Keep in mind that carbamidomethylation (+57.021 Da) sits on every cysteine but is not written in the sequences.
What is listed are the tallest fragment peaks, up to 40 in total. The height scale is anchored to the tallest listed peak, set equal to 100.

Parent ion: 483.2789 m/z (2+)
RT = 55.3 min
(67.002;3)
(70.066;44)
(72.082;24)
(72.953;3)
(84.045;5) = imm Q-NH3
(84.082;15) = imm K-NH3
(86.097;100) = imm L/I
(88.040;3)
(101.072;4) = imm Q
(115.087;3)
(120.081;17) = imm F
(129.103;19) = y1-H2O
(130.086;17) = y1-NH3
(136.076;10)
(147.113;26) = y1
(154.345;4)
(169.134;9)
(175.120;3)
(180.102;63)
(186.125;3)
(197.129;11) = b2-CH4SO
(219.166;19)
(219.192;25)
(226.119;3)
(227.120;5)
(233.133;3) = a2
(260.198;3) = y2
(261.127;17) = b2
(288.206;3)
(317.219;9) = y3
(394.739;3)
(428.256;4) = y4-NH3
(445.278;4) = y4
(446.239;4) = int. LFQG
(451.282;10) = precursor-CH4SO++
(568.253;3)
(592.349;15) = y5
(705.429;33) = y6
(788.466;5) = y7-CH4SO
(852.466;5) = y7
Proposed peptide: LM(+15.99)LFQGLK 99%
Modifications: oxidation on M2
Share of listed intensity explained: 58%
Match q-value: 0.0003
Residues the ladder does not order: none

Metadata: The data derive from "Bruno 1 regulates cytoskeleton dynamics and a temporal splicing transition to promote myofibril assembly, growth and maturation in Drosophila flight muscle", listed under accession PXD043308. Sample origin: Drosophila melanogaster. Sample conditions: material: flight muscle. Enzymatic digestion was performed using trypsin. Fragmentation by HCD; spectra measured on Q Exactive HF.